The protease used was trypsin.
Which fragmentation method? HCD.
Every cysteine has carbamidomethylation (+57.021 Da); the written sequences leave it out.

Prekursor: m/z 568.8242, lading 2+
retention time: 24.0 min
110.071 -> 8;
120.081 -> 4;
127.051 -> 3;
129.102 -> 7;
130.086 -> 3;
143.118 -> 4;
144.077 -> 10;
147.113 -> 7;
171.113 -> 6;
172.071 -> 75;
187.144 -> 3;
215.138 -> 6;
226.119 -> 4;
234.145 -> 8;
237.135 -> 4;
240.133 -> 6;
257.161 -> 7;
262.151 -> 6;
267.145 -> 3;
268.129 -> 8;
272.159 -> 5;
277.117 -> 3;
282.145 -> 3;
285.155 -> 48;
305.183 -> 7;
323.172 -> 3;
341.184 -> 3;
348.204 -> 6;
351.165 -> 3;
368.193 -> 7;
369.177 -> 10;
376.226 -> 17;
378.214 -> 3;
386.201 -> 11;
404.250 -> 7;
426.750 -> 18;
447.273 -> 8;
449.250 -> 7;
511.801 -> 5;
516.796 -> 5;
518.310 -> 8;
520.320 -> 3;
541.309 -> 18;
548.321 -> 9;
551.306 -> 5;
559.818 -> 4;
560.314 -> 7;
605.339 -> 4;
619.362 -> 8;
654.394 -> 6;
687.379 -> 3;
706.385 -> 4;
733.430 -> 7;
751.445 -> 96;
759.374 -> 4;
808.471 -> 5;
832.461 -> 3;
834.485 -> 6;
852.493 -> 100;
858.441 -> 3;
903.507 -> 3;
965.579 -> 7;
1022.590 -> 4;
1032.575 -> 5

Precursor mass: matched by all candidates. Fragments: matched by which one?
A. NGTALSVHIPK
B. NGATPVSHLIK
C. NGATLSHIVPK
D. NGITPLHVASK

NGITPLHVASK, candidate D.

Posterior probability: 0.99
Identified fragments:
110.071: imm. H
129.102: y1-H2O
130.086: y1-NH3
143.118: internal-GI-CO
144.077: a2
147.113: y1
171.113: internal-GI
172.071: b2
187.144: internal-IT-CO
215.138: internal-IT
234.145: y2
237.135: internal-HV
257.161: a3
262.151: y5-H2O 2+
267.145: b3-H2O
268.129: b3-NH3
272.159: internal-GIT
285.155: b3
305.183: y3
348.204: internal-PLH
368.193: b4-H2O
369.177: b4-NH3
376.226: y7 2+
386.201: b4
404.250: y4
426.750: y8 2+
447.273: internal-PLHV
449.250: internal-TPLH
511.801: y10 2+
518.310: internal-PLHVA
541.309: y5
559.818: p-H2O 2+
560.314: p-NH3 2+
605.339: internal-PLHVAS
654.394: y6
733.430: y7-H2O
751.445: y7
832.461: b8
834.485: y8-H2O
852.493: y8
903.507: b9
965.579: y9
1022.590: y10